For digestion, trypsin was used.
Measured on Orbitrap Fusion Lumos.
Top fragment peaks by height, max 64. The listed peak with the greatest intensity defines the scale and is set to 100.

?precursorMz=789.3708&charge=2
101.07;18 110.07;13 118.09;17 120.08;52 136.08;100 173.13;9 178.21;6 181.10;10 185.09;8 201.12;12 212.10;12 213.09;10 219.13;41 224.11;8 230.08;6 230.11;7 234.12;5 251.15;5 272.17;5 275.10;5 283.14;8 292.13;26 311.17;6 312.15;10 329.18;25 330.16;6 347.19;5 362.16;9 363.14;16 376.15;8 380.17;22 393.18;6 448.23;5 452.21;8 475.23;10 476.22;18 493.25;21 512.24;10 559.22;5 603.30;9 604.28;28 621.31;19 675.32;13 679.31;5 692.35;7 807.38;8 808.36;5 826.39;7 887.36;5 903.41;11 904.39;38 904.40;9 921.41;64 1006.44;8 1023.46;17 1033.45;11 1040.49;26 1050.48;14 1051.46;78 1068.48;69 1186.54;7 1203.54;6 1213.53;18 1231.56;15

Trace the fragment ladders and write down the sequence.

The neutral mass calculated from the precursor m/z 789.3708 and charge 2+ is 1576.727 Da.

We read the y series from the C-terminus, starting from water plus a proton (19.018):
y1 118.09: +99.07 = V
y2 219.13: +101.04 = T
y3 347.19: +128.06 = Q
From the last y ion to the whole peptide (MH+): 1230.54 = a gap of unknown composition

Reading from the N-terminal end, the b series starts at a proton (1.007):
b(n) 380.17: +379.16 = a gap of unknown composition
b(n) 493.25: +113.08 = L/I
b(n) 621.31: +128.06 = Q
b(n) 692.35: +71.04 = A
b(n) 807.38: +115.03 = D
b(n) 921.41: +114.03 = N
b(n) 1068.48: +147.07 = F
b(n) 1231.56: +163.08 = Y
Delta (MH+ - H2O - last b): 328.16 = a gap of unknown composition

The steps fix [379.16]LQADNFYQTV, where a mass stands for residues that they leave open. L = Leu or Ile.

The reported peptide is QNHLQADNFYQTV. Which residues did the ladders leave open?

379.16 Da is QNH, whose residues add up to 379.160.
The peptide's calculated mass is 1576.727 Da.

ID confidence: near certain
Explained peaks: a1 at 101.07 | imm H at 110.07 | y1 at 118.09 | imm F at 120.08 | imm Y at 136.08 | y2-H2O at 201.12 | internal QT-H2O at 212.10 | y2 at 219.13 | internal DN at 230.08 | internal QT at 230.11 | internal HL at 251.15 | internal YQ at 292.13 | y3-H2O at 329.18 | y3-NH3 at 330.16 | y3 at 347.19 | b3-H2O at 362.16 | b3-NH3 at 363.14 | b3 at 380.17 | b8-H2O++ at 452.21 | b4-H2O at 475.23 | b4-NH3 at 476.22 | b4 at 493.25 | b5-H2O at 603.30 | b5-NH3 at 604.28 | b5 at 621.31 | b6-NH3 at 675.32 | b6 at 692.35 | b7 at 807.38 | b8-H2O at 903.41 | b8-NH3 at 904.39 | b8 at 921.41 | a9 at 1040.49 | b9-H2O at 1050.48 | b9-NH3 at 1051.46 | b9 at 1068.48 | b10-H2O at 1213.53 | b10 at 1231.56